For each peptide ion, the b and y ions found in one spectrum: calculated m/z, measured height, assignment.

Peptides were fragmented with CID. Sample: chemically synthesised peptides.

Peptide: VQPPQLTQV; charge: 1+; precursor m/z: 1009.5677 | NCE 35
663.382 20 b6
764.430 50 b7
782.441 999 y7
892.489 50 b8

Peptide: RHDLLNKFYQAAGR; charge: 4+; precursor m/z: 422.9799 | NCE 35
147.587 50 b2 2+
152.092 10 y3 2+
175.119 60 y1
187.611 40 y4 2+
205.101 140 b3 2+
232.140 140 y2
250.473 20 b6 3+
251.640 20 y5 2+
261.643 240 b4 2+
293.172 40 b7 3+
294.167 100 b2
303.178 569 y3
314.171 30 y8 3+
318.185 120 b5 2+
333.172 140 y6 2+
342.194 100 b8 3+
352.186 40 y9 3+
374.215 999 y4
375.206 230 b6 2+
389.880 50 y10 3+
396.549 360 b9 3+
406.706 120 y7 2+
409.194 410 b3
427.575 30 y11 3+
439.254 360 b7 2+
462.914 200 b11 3+
465.917 50 y12 3+
470.754 60 y8 2+
486.593 120 b12 3+
502.273 240 y5
505.600 30 b13 3+
511.604 120 y13 3+
512.788 120 b8 2+
522.278 250 b4
527.775 330 y9 2+
584.317 270 y10 2+
594.320 509 b9 2+
635.362 90 b5
640.859 80 y11 2+
658.349 90 b10 2+
665.337 50 y6
693.867 20 b11 2+
698.373 40 y12 2+
812.405 30 y7

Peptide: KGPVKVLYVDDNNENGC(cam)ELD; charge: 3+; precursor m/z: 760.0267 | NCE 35
247.129 30 y2
361.750 20 b7 2+
376.171 10 y3
382.245 10 b4
443.281 20 b8 2+
492.816 60 b9 2+
536.202 10 y4
550.329 30 b10 2+
593.224 30 y5
607.843 10 b11 2+
609.408 10 b6
664.864 30 b12 2+
707.266 60 y6
721.886 30 b13 2+
722.492 50 b7
786.407 150 b14 2+
836.309 10 y7
843.428 140 b15 2+
871.939 100 b16 2+
951.954 190 b17 2+
1016.476 999 b18 2+
1064.395 30 y9
1073.018 100 b19 2+
1294.449 20 y11

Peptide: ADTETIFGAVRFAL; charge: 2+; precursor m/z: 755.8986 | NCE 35
350.207 80 y3
417.162 20 b4
506.309 340 y4
518.209 20 b5
581.299 160 b11 2+
605.377 150 y5
631.293 150 b6
654.833 240 b12 2+
662.867 30 y12 2+
676.414 140 y6
690.351 999 b13 2+
733.436 250 y7
778.362 60 b7
835.383 30 b8
880.504 320 y8
906.420 90 b9
993.588 40 y9
1005.489 160 b10
1094.636 30 y10
1161.590 280 b11
1308.658 80 b12

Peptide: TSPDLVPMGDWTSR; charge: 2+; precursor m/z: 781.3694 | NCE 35
514.251 40 b5
549.278 30 y4
613.319 290 b6
687.330 509 y12 2+
710.372 10 b7
721.326 20 y6
852.367 10 y7
949.420 999 y8
1048.488 110 y9
1161.572 10 y10

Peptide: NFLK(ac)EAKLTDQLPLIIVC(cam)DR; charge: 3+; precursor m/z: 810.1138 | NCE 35
290.146 10 y2
375.203 20 b3
437.245 20 b7 2+
450.177 110 y3
493.279 420 y8 2+
544.311 20 b9 2+
545.308 40 b4
549.245 260 y4
549.821 90 y9 2+
601.824 40 b10 2+
613.850 10 y10 2+
662.329 310 y5
665.854 240 b11 2+
671.363 20 y11 2+
674.351 40 b5
722.396 450 b12 2+
745.388 50 b6
770.922 60 b13 2+
775.413 190 y6
778.429 30 y13 2+
827.464 100 b14 2+
842.477 20 y14 2+
873.483 30 b7
877.995 10 y15 2+
884.006 350 b15 2+
888.497 50 y7
940.548 260 b16 2+
942.517 60 y16 2+
985.550 999 y8
986.567 509 b8
990.082 170 b17 2+
1027.569 50 y17 2+
1070.098 40 b18 2+
1084.111 50 y18 2+
1087.615 30 b9
1098.634 40 y9
1127.611 30 b19 2+
1202.642 30 b10
1226.693 10 y10
1330.700 40 b11
1341.719 10 y11
1443.784 190 b12

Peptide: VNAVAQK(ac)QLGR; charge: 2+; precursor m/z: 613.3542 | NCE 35
175.119 10 y1
214.119 130 b2
232.140 230 y2
285.156 340 b3
345.224 170 y3
384.224 170 b4
421.746 40 y7 2+
455.261 100 b5
471.280 40 y8 2+
473.283 270 y4
506.799 190 y9 2+
563.820 60 y10 2+
583.320 100 b6
643.389 280 y5
753.425 150 b7
771.447 380 y6
842.484 999 y7
881.484 100 b8
941.553 230 y8
994.568 300 b9
1012.590 160 y9
1051.589 90 b10